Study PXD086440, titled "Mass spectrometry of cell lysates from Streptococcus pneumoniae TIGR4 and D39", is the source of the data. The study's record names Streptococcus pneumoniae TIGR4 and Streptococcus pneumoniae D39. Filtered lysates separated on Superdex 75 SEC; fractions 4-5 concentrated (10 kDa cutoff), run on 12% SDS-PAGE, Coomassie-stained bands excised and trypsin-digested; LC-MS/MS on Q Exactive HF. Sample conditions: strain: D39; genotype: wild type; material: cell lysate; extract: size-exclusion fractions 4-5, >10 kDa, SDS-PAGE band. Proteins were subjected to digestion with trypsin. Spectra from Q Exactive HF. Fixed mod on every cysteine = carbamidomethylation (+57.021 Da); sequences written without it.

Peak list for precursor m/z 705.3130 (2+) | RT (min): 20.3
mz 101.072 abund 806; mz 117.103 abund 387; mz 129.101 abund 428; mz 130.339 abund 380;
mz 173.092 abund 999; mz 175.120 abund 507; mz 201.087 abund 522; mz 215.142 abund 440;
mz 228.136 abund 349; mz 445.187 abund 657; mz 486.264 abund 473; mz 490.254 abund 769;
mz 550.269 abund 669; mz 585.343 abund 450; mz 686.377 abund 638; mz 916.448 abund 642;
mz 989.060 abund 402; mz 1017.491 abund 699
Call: AEQTDDTVEVM(+15.99)R, probability 0.90
Modified residues: oxidation on M11 | Molecular formula: C55H92N16O25S | Error: -1.8 ppm | Intensity explained: 46% | Bond coverage: 3 of 11 | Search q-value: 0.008 | Protein match: DhaL domain-containing protein (SPD_0403, A0A0H2ZQS9) | Order not fixed by the main ion series: A1-E2, Q3-V8, E9-M11
Annotated peaks:
mz 101.072 abund 806 = imm. Q; mz 117.103 abund 387 = unassigned; mz 129.101 abund 428 = unassigned; mz 130.339 abund 380 = unassigned;
mz 173.092 abund 999 = a2; mz 175.120 abund 507 = y1; mz 201.087 abund 522 = b2; mz 215.142 abund 440 = unassigned;
mz 228.136 abund 349 = unassigned; mz 445.187 abund 657 = unassigned; mz 486.264 abund 473 = y4-CH4SO; mz 490.254 abund 769 = unassigned;
mz 550.269 abund 669 = y4; mz 585.343 abund 450 = unassigned; mz 686.377 abund 638 = unassigned; mz 916.448 abund 642 = unassigned;
mz 989.060 abund 402 = unassigned; mz 1017.491 abund 699 = y9-CH4SO